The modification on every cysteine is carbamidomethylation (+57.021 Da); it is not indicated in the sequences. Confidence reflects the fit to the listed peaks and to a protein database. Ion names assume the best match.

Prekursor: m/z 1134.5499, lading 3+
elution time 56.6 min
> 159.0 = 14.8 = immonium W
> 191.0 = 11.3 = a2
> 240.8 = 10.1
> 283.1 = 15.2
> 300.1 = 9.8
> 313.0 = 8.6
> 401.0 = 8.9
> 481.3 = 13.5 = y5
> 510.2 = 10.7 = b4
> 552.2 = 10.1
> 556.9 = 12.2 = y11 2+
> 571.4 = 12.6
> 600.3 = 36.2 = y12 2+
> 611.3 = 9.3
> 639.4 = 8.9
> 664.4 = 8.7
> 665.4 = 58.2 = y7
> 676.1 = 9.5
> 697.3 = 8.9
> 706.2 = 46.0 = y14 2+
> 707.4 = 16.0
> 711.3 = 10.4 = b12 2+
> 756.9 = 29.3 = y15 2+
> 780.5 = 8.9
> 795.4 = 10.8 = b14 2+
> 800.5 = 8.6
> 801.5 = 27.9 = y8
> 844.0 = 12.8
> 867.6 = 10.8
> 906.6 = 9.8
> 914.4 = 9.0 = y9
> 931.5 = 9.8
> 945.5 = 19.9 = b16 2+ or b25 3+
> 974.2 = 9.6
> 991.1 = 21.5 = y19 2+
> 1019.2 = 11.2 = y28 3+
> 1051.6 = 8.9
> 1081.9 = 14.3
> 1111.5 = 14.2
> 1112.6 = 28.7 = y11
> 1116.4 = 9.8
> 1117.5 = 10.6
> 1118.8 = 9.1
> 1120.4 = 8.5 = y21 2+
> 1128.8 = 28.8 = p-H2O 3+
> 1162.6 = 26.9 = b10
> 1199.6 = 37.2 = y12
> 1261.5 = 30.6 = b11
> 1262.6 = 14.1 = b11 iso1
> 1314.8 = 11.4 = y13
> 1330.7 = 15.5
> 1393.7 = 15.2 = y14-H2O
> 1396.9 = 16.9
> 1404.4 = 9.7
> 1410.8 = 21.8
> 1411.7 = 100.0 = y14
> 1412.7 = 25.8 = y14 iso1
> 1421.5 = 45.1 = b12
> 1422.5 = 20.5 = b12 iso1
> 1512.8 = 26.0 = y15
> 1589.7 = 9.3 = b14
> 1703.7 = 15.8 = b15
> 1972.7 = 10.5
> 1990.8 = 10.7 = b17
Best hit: AFQYVETHGEVCPANWTPDSPTIK(+8)PSPAASK(+8) (prob. 0.99)
Modifications: a heavy SILAC label on K24 and a heavy SILAC label on K31 | Explained intensity: 70% | Bonds covered: 16 of 30 | Protein's organism: Homo sapiens | Order taken from the database: A1-Q3, V5-E10, P13-A14, P21-T22, P25-S26, P27-K31

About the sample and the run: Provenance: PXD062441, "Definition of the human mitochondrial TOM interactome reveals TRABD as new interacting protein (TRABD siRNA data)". Sampled organism(s): Homo sapiens. Sample conditions: strain: HEK293 Flp-In T-REx; material: whole cell lysate; medium: SILAC DMEM high glucose with 10% dialyzed FBS; time: 72 h after siRNA transfection; silac mix: TRABD siRNA versus non-targeting siRNA. Enzyme: trypsin. The fragmentation method was HCD, and the measurements were made on Orbitrap Ascend. Fragments were measured at unit resolution, so match them within 0.5 m/z.